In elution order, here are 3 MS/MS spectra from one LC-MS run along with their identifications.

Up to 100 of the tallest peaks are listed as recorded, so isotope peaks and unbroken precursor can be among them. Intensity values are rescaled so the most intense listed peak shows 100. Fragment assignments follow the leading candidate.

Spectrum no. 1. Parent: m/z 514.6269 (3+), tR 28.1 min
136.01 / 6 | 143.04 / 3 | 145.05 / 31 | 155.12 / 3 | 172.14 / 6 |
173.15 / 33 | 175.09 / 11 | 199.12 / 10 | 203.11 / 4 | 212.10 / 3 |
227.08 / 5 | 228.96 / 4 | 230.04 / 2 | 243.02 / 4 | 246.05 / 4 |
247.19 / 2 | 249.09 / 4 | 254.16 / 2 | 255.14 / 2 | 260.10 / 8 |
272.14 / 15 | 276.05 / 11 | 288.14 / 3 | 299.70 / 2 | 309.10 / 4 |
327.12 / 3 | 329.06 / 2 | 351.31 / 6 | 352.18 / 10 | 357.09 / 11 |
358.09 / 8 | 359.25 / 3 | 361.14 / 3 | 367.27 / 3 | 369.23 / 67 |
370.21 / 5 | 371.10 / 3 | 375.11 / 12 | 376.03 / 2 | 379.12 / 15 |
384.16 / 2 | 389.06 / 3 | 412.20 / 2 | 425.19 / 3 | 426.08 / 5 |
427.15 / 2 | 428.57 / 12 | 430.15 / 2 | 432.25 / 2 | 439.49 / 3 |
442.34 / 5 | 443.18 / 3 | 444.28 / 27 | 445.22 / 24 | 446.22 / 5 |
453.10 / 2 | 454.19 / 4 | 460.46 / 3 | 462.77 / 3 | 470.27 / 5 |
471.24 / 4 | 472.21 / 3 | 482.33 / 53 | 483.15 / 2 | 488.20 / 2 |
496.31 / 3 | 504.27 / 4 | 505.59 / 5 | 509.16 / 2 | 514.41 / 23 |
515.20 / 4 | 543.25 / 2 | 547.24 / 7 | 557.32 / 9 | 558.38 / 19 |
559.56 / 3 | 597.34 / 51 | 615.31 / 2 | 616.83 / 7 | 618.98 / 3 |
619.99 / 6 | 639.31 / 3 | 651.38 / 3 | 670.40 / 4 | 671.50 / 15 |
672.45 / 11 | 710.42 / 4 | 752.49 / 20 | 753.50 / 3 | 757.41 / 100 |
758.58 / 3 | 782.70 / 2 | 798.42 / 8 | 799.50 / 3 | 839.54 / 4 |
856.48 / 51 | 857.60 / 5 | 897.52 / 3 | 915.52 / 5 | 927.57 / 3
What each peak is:
757.41,b(7)
173.15,a(2)
558.38,y(5)
671.50,y(12)²⁺
379.12,b(7)²⁺
557.32,y(10)²⁺
559.56,y(5)+i
758.58,b(7)+i
Best candidate: ISMPDVNLNLK[+8.0142]GPK[+8.0142]
P(correct): 95%
Explained intensity: 21% | Organism: Homo sapiens | Residues whose order the peaks leave open: I1-S2, M3-P4, D5-N7, L8-N9, L10-K14

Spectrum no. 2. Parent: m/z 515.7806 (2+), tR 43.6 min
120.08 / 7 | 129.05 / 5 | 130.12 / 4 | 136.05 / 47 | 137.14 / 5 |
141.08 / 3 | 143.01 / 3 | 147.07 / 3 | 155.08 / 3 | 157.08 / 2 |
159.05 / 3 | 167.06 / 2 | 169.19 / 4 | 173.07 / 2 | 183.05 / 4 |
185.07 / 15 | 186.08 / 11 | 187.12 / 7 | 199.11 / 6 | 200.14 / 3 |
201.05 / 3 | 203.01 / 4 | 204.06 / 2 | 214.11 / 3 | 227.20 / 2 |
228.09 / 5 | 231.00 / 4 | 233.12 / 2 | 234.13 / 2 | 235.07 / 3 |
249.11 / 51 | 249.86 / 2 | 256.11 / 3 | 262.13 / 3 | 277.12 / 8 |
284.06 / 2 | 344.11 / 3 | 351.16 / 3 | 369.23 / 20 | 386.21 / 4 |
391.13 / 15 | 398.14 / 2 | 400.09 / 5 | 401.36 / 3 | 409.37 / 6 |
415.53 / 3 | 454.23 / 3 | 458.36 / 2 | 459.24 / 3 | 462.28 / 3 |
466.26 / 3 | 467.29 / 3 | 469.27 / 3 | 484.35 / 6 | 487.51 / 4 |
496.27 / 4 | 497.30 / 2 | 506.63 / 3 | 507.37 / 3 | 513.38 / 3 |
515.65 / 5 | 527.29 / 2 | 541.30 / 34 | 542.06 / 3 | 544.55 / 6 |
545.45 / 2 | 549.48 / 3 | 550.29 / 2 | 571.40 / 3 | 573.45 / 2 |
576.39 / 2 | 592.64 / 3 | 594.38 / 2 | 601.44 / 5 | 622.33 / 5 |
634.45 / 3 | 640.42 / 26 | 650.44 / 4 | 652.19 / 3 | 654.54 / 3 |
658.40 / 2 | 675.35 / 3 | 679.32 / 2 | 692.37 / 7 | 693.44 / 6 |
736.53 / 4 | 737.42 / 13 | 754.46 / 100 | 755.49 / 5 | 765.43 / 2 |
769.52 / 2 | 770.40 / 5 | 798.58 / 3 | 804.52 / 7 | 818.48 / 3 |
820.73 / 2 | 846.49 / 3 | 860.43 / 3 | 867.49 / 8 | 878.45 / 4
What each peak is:
754.46,y(7)
249.11,a(2)
541.30,y(5)
640.42,y(6)
369.23,y(3)
185.07,y(1)
391.13,b(3)
737.42,y(7)-NH3
867.49,y(8)
277.12,b(2)
484.35,y(4)
755.49,y(7)+i
622.33,y(6)-H2O
256.11,y(2)
846.49,b(8)
466.26,y(4)-H2O
Best candidate: YINVGDLAR[+10.0083]
P(correct): 99%
Explained intensity: 48% | Organism: Homo sapiens | Residues whose order the peaks leave open: none

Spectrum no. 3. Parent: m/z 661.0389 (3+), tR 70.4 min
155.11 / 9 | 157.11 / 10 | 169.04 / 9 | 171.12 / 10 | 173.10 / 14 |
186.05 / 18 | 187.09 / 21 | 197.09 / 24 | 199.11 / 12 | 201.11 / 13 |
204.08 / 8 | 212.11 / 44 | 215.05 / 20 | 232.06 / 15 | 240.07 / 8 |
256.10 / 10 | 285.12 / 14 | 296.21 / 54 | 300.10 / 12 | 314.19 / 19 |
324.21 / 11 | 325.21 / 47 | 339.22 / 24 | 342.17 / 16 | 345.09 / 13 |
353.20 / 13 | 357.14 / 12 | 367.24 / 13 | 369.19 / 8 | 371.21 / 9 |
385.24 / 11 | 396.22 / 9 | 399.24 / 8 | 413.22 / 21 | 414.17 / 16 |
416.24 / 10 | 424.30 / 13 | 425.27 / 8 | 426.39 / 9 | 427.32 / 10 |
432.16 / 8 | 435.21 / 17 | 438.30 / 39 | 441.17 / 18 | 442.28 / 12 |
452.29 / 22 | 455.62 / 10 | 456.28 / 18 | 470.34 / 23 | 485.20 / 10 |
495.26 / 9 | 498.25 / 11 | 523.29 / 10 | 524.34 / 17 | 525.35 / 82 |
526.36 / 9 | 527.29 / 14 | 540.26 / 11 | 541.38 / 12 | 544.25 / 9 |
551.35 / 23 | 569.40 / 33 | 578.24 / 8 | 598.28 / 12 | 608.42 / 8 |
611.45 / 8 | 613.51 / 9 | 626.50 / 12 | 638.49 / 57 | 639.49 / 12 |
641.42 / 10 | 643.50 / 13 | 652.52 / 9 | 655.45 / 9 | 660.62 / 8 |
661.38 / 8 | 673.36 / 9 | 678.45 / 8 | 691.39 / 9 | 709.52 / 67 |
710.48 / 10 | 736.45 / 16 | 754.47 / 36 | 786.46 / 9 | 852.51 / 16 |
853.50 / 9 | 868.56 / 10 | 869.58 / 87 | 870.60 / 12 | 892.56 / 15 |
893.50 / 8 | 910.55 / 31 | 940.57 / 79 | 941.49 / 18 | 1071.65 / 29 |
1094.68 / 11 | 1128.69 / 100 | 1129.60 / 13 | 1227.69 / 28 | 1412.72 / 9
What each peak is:
1128.69,y(11)
869.58,y(8)
525.35,y(5)
940.57,y(9)
709.52,y(7)
638.49,y(6)
296.21,b(3)-H2O
325.21,y(3)
212.11,y(2)
438.30,y(4)
754.47,b(8)
569.40,b(6)
910.55,b(10)
1071.65,y(10)
1227.69,y(12)
470.34,b(5)
551.35,b(6)-H2O
452.29,b(5)-H2O
413.22,b(4)
187.09,a(2)
314.19,b(3)
941.49,y(9)+i
736.45,b(8)-H2O
852.51,y(8)-NH3
892.56,b(10)-H2O
1129.60,y(11)+i
639.49,y(6)+i
870.60,y(8)+i
626.50,b(7)
541.38,a(6)
710.48,y(7)+i
1412.72,y(14)
155.11,y(1)
526.36,y(5)+i
678.45,y(13)²⁺
893.50,b(10)-H2O+i
608.42,b(7)-H2O
Best candidate: ITVVGVGQVGMAC[+57.0215]AISILGK[+8.0142]
P(correct): 99%
Explained intensity: 61% | Organism: Homo sapiens | Residues whose order the peaks leave open: I1-V3

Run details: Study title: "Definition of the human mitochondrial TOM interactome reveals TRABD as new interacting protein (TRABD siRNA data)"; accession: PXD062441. The specimen is from Homo sapiens. Sample details: strain: HEK293 Flp-In T-REx; material: whole cell lysate; medium: SILAC DMEM high glucose with 10% dialyzed FBS; time: 72 h after siRNA transfection; silac mix: TRABD siRNA versus non-targeting siRNA. The proteins underwent trypsin digestion. Tandem mass spectra were obtained on Orbitrap Ascend by means of HCD fragmentation. MS2 resolution: low (0.5 m/z tolerance).